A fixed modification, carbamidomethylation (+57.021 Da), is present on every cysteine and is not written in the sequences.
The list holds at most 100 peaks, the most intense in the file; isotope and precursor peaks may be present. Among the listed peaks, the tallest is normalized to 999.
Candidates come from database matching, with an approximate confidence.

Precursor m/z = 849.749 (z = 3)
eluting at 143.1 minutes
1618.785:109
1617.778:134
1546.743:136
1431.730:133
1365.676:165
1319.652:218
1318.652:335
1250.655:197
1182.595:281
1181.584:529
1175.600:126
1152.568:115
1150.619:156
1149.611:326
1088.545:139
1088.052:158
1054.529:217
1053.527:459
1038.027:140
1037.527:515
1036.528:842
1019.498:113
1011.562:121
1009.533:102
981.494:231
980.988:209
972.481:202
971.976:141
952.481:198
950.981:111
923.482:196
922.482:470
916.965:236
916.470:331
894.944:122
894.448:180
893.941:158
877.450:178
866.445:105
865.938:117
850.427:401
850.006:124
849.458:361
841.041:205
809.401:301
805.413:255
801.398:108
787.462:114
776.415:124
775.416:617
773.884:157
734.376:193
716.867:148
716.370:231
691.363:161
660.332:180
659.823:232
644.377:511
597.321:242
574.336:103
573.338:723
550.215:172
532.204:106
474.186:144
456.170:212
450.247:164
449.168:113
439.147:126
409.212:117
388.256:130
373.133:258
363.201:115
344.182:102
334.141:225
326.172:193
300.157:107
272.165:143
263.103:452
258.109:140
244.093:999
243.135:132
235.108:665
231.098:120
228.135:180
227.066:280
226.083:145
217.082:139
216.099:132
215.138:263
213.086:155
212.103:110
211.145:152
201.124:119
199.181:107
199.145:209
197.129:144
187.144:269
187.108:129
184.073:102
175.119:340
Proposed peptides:
- DQETLETLADLHQTFAHFFQR | very high, 99%
PTMs: none | Calculated monoisotopic mass: 2546.2190 Da | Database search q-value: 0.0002 | Neutral mass: 2546.225 Da | Stretches of unproven order: D1-Q2, F19-Q20
Ion assignments:
175.119 y1 +R
450.247 y3 +FQ
597.321 y4 +F
734.376 y5 +H
805.413 y6 +A
952.481 y7 +F
1053.527 y8 +T
1181.584 y9 +Q
1318.652 y10 +H
659.823 y10++
1431.730 y11 +L
716.370 y11++
1546.743 y12 +D
773.884 y12++
1617.778 y13 +A
809.401 y13++
865.938 y14++ +L
916.470 y15++ +T
980.988 y16++ +E
1088.052 y18++ +TL
1152.568 y19++ +E
244.093 b2 +DQ
373.133 b3 +E
474.186 b4 +T
971.976 y16-H2O++
972.481 y16-NH3++
226.083 b2-H2O
227.066 b2-NH3
456.170 b4-H2O
216.099 a2
300.157 internal LAD
326.172 internal ETL-H2O
344.182 internal ETL
716.867 y11++ isotope
866.445 y14++ isotope
916.965 y15++ isotope
981.494 y16++ isotope
1054.529 y8 isotope
1088.545 y18++ isotope
1182.595 y9 isotope
1319.652 y10 isotope
1618.785 y13 isotope

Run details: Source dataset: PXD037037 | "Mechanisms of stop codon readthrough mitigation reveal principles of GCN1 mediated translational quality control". Species listed for the study: Caenorhabditis elegans and Homo sapiens. Protease used: trypsin. Spectra from Q Exactive HF, fragmentation method HCD.